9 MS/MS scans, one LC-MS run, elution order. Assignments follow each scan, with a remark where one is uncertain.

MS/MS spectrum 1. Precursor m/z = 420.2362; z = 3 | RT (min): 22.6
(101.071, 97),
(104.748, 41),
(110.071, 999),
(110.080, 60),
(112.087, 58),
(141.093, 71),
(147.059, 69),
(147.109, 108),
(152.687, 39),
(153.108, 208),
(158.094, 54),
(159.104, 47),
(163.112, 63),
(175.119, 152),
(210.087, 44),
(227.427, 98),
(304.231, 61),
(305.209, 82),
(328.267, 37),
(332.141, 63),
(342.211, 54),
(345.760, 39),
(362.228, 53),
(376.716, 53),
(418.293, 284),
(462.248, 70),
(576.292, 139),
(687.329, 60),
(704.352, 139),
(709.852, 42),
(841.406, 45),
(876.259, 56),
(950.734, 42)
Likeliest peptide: [iTRAQ8plex]-LHQNIC[Propionamide]R [75%]; or anything else [25%]
Fragment matches: 110.07 imm H; 418.29 b1; 175.12 y1; 704.35 y5; 576.29 y4; 101.07 imm Q; 462.25 y3; 332.14 y2-NH3; 687.33 y5-NH3; 112.09 imm R-NH3; 342.21 b3++; 158.09 y1-NH3; 841.41 y6

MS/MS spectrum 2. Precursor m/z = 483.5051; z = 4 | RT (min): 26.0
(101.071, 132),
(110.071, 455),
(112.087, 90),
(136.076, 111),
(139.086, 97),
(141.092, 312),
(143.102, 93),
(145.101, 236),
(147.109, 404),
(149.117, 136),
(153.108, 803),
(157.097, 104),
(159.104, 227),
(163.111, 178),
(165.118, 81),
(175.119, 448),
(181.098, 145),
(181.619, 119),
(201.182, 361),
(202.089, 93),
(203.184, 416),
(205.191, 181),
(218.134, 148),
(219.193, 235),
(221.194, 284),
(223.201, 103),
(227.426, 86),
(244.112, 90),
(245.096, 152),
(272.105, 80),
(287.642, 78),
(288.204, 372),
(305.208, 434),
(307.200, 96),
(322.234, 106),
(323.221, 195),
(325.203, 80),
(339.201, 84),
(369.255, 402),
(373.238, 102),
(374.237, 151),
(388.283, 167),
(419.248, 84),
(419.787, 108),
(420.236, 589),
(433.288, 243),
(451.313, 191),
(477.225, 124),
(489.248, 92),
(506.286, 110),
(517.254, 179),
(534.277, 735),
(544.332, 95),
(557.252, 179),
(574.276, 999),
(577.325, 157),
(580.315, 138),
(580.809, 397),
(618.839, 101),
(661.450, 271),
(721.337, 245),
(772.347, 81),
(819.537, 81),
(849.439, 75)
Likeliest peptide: [iTRAQ8plex]-DNPM[Oxidation]K[iTRAQ8plex]FPC[Propionamide]QR [50%]; or [iTRAQ8plex]-DNP[Oxidation]MK[iTRAQ8plex]FPC[Propionamide]QR [25%]; or anything else [25%]
Fragment matches for the leading candidate: 574.28 y4; 534.28 b2; 420.24 b1; 175.12 y1; 721.34 y5; 557.25 y4-NH3; 517.25 b2-NH3; 577.33 y6++; 101.07 imm Q; 477.23 y3; 506.29 a2; 112.09 imm R-NH3; 287.64 y4++

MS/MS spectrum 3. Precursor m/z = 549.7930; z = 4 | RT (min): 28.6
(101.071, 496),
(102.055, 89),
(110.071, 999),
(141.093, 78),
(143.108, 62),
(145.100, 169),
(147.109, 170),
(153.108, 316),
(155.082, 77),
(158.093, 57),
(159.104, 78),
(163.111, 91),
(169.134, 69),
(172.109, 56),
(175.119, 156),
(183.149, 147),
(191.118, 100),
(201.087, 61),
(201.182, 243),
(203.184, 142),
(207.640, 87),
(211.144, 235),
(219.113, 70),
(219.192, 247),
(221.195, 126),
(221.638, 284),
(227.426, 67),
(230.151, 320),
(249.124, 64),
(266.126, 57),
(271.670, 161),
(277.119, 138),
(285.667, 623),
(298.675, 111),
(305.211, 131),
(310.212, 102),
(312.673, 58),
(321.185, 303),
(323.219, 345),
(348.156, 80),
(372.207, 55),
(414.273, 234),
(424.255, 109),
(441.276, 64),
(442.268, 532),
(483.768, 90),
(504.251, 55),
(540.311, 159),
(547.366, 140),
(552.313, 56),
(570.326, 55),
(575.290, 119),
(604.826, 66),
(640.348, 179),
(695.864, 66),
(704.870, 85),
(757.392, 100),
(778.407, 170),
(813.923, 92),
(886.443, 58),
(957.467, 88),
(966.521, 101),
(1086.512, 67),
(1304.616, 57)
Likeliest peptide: unidentified

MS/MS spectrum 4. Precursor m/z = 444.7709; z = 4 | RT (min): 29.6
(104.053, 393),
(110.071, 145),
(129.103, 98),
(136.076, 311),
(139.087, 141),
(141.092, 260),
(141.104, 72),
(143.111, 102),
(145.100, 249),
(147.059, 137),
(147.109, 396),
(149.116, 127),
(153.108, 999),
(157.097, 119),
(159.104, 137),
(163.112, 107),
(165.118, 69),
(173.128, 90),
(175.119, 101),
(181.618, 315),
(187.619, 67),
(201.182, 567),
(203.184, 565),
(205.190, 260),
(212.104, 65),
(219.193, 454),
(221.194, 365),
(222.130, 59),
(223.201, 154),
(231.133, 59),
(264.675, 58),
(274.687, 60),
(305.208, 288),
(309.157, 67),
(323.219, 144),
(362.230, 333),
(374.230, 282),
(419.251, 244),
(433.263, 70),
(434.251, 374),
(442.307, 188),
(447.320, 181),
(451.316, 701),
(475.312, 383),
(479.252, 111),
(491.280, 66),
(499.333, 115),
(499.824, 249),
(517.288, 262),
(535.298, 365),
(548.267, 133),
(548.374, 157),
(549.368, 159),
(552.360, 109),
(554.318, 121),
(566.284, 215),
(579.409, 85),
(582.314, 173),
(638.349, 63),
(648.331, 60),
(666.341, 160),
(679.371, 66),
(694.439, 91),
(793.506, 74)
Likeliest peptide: [iTRAQ8plex]-ETMLNK[iTRAQ8plex]K[iTRAQ8plex] [90%]
PTMs: an iTRAQ 8-plex tag on the N-terminus, an iTRAQ 8-plex tag on K6 and an iTRAQ 8-plex tag on K7
Calculated mass: 1775.0743 Da
Bond coverage: 6 of 6
Stretches of unproven order: none
Fragment matches: 451.32 y1; 104.05 imm M; 434.25 b1; 535.30 b2; 305.21 tag ion; 517.29 b2-H2O; 442.31 y2++; 666.34 b3; 499.33 y3++; 638.35 a3; 648.33 b3-H2O

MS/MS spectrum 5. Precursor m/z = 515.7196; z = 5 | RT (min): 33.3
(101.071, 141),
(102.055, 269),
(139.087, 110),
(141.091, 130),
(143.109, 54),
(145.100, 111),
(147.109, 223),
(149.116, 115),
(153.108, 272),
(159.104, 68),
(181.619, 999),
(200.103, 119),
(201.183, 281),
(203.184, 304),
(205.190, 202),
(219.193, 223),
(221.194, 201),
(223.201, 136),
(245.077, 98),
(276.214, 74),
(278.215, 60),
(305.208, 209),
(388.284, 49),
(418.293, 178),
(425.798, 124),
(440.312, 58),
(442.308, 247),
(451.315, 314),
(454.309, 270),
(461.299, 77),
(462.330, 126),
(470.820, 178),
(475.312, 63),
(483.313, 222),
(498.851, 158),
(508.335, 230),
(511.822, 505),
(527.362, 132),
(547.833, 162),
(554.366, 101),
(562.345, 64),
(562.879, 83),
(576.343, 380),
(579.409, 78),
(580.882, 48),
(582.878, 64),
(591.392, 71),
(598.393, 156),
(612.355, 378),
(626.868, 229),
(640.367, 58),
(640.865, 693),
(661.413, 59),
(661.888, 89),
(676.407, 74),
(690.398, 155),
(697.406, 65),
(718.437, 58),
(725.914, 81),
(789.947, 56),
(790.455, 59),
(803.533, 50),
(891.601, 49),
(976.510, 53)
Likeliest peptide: [iTRAQ8plex]-LK[iTRAQ8plex]D[Carbamidomethyl]EEVAQLK[iTRAQ8plex]K[iTRAQ8plex] [40%]; or [iTRAQ8plex]-LK[iTRAQ8plex]DE[Carbamidomethyl]EVAQLK[iTRAQ8plex]K[iTRAQ8plex] [20%]; or [iTRAQ8plex]-LK[iTRAQ8plex]DEE[Carbamidomethyl]VAQLK[iTRAQ8plex]K[iTRAQ8plex] [15%]; or anything else [25%]
Fragment matches for the leading candidate: 640.87 b5++; 511.82 b3++; 576.34 b4++; 451.32 y1; 102.06 imm E; 442.31 y2++; 305.21 tag ion; 418.29 b1; 498.85 y3++; 598.39 y5++; 690.40 b6++; 101.07 imm Q; 425.80 b2++; 554.37 y4-NH3++; 562.88 y4++; 725.91 b7++; 790.46 b8++ 13C; 789.95 b8++

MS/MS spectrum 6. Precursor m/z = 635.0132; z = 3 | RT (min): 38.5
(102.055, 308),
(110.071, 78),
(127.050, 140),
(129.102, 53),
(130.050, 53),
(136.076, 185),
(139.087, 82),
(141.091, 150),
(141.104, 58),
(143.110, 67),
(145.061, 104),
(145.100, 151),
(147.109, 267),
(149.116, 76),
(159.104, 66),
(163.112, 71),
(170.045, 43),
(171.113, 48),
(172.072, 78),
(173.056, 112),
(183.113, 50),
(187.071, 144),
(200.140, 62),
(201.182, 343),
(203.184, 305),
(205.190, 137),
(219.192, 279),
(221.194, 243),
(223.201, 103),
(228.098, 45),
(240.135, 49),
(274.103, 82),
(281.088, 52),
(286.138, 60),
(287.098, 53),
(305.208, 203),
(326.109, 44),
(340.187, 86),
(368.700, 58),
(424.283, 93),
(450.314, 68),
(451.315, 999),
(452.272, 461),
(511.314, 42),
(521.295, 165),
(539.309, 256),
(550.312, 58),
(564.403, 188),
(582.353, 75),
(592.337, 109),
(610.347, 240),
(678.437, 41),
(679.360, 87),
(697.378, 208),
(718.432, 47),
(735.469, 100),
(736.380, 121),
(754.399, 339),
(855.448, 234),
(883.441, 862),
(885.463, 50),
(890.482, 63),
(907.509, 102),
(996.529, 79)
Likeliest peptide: [iTRAQ8plex]-FSASGELGN[Deamidated]GNIK[iTRAQ8plex] [90%]
PTMs: an iTRAQ 8-plex tag on the N-terminus, deamidation on N9 and an iTRAQ 8-plex tag on K13
Calculated mass: 1902.0308 Da
Bond coverage: 10 of 12
Stretches of unproven order: F1-S2, G8-N9
Fragment matches: 451.32 y1; 883.44 b6; 754.40 b5; 102.06 imm E; 539.31 b2; 610.35 b3; 855.45 a6; 697.38 b4; 564.40 y2; 521.30 b2-H2O; 187.07 internal-GE; 127.05 internal-SG-H2O; 173.06 internal-GN[Deamidated]; 592.34 b3-H2O; 145.06 internal-SG; 907.51 y6; 735.47 y4; 424.28 a1; 679.36 b4-H2O; 274.10 internal-SGE; 996.53 b7; 172.07 internal-GN; 582.35 a3; 890.48 y6-NH3; 286.14 internal-LGN[Deamidated]; 287.10 internal-N[Deamidated]GN; 171.11 internal-LG; 718.43 y4-NH3; 511.31 a2; 678.44 y3

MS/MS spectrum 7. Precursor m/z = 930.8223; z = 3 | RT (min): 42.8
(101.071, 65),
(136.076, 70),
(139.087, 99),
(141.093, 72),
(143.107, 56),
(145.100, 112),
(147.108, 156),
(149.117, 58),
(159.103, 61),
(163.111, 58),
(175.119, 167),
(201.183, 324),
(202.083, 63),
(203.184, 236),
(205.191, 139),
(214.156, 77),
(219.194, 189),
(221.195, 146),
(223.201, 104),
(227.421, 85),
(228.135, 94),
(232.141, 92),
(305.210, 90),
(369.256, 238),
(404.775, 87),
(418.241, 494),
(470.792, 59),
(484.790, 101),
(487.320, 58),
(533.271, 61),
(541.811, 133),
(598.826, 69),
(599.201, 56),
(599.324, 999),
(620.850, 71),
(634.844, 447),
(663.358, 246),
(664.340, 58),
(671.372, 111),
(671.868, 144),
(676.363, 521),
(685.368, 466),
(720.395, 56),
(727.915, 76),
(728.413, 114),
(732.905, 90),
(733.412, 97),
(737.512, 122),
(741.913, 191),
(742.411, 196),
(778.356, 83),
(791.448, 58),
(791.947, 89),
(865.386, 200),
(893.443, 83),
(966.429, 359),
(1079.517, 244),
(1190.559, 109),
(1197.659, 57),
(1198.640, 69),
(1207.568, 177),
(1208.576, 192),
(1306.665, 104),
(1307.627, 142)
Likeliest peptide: [iTRAQ8plex]-K[iTRAQ8plex]AC[Carbamidomethyl]NDATLVQITSNMDSVGR at M+2 [95%]; or [iTRAQ8plex]-K[iTRAQ8plex]AC[Carbamidomethyl]NDATLVQ[Deamidated]ITSNMDSVGR at M+1 [5%]
PTMs: an iTRAQ 8-plex tag on the N-terminus, an iTRAQ 8-plex tag on K1 and carbamidomethylation on C3
Calculated mass: 2787.4469 Da
Bond coverage: 17 of 19
Stretches of unproven order: N14-M15, S17-V18
Fragment matches for the leading candidate: 599.32 b5++; 676.36 b7-H2O++; 418.24 y4; 685.37 b7++; 634.84 b6++; 966.43 y9; 1079.52 y10; 369.26 b1++; 865.39 y8; 742.41 b8++ 13C; 1208.58 y11 13C; 741.91 b8++; 1207.57 y11; 175.12 y1; 541.81 b4++; 737.51 b1; 1190.56 y11-NH3; 1306.67 y12; 484.79 b3++; 733.41 b8-NH3++; 228.14 internal-VQ; 232.14 y2; 305.21 tag ion; 732.91 b8-H2O++; 791.95 b9++ 13C; 404.78 b2++; 778.36 y7; 101.07 imm Q; 202.08 internal-SN; 533.27 y5; 791.45 b9++; 1197.66 b5

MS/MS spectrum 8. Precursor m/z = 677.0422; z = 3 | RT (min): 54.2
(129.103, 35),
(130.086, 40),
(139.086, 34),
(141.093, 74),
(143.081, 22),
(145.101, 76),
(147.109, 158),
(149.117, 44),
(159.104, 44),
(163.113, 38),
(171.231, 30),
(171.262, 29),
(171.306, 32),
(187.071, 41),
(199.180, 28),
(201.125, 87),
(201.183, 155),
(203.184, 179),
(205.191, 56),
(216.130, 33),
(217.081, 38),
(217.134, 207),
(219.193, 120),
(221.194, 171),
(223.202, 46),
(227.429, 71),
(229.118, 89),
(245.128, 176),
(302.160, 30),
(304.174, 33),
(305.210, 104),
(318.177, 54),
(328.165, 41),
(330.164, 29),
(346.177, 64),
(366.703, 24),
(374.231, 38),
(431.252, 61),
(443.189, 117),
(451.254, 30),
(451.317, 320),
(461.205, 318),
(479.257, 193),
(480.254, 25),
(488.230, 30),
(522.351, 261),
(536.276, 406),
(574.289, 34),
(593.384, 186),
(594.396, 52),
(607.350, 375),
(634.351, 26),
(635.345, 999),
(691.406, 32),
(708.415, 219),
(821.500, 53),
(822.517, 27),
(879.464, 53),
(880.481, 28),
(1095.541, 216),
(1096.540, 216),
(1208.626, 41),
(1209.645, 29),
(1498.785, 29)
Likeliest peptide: [iTRAQ8plex]-C[Propionamide]GVPFTDLLDAAK[iTRAQ8plex] [90%]
PTMs: an iTRAQ 8-plex tag on the N-terminus, propionamide on C1 and an iTRAQ 8-plex tag on K13
Calculated mass: 2028.1175 Da
Bond coverage: 10 of 12
Stretches of unproven order: P4-F5, T6-D7
Fragment matches: 635.35 b3; 536.28 b2; 607.35 a3; 451.32 y1; 522.35 y2; 708.42 y4; 1096.54 b7 13C; 1095.54 b7; 217.13 internal-PF-CO; 479.26 b1; 593.38 y3; 245.13 internal-PF; 305.21 tag ion; 229.12 internal-DL; 346.18 internal-PFT; 879.46 b5; 821.50 y5; 187.07 internal-DA; 1208.63 b8; 328.17 internal-PFT-H2O; 217.08 internal-TD; 330.16 internal-TDL; 143.08 internal-AA

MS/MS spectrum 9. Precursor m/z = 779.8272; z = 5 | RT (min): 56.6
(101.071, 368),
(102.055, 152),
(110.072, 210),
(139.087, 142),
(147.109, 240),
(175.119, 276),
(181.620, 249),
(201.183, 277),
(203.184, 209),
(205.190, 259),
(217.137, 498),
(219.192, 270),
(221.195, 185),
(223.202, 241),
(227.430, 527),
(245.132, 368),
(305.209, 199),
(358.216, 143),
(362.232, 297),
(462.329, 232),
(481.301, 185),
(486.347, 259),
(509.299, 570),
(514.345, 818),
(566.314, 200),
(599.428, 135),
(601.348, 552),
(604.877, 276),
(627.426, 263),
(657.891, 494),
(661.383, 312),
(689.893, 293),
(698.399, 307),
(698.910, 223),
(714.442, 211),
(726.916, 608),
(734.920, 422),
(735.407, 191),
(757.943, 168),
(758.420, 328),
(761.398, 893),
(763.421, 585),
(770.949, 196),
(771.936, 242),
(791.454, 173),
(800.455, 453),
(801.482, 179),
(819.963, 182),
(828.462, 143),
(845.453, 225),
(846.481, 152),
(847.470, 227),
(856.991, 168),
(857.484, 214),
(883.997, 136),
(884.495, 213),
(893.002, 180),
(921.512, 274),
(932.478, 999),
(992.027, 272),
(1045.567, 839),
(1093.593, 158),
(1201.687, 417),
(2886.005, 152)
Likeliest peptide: [iTRAQ8plex]-GFPIK[iTRAQ8plex]ED[Carbamidomethyl]FLEQSEQLFGAK[iTRAQ8plex]PMSLTGR [15%]; or [iTRAQ8plex]-GFPIK[iTRAQ8plex]E[Carbamidomethyl]DFLEQSEQLFGAK[iTRAQ8plex]PMSLTGR [15%]; or anything else [70%]
Fragment matches for the leading candidate: 761.40 y7; 1045.57 b19+++; 726.92 b7++; 509.30 b2; 800.46 b8++; 734.92 y11++; 101.07 imm Q; 661.38 y10++; 362.23 b1; 175.12 y1; 921.51 b10++; 305.21 tag ion; 481.30 a2; 791.45 y12++; 856.99 b9++; 1093.59 b13++; 102.06 imm E; 846.48 y13-H2O++

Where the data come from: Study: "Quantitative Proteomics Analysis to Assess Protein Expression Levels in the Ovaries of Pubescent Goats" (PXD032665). organism=Capra hircus. Conditions of this sample: strain: Anhui white goat; material: ovary; itraq mix: prepubertal and pubertal ovaries. Protease: trypsin. Note that the instrument was Q Exactive HF.